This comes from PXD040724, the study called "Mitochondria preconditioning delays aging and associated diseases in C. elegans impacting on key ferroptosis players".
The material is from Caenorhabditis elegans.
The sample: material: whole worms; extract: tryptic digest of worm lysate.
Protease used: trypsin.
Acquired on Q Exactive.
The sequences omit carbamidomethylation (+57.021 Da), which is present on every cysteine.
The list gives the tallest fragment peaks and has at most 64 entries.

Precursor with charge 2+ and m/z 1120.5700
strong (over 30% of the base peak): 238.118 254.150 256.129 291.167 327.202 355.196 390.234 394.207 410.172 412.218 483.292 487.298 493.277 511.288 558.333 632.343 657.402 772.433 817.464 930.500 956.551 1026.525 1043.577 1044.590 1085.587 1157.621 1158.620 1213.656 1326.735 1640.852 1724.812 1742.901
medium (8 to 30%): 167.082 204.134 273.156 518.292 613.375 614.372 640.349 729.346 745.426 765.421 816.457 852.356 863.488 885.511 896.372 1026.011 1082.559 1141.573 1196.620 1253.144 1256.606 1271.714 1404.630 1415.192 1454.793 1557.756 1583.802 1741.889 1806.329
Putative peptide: YTYATGEQIQEAIDVALQAR, probability 99%
Modifications: none | Chemical formula: C98H154N26O34 | Backbone bonds with an ion: 12 of 19 | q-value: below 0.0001 | Source protein: Multifunctional fusion protein (alh-6, G5EC31) | Species: Caenorhabditis elegans
Annotation: y4 = 487.298 | y5 +A = 558.333 | y6 +V = 657.402 | y7 +D = 772.433 | y8 +I = 885.511 | y9 +A = 956.551 | y10 +E = 1085.587 | y11 +Q = 1213.656 | y12 +I = 1326.735 | y13 +Q = 1454.793 | y15 +GE = 1640.852 | y16 +T = 1741.889 | y11-NH3 = 1196.620 | b3-H2O = 410.172 | b8-H2O = 896.372 | y16 M+1 = 1742.901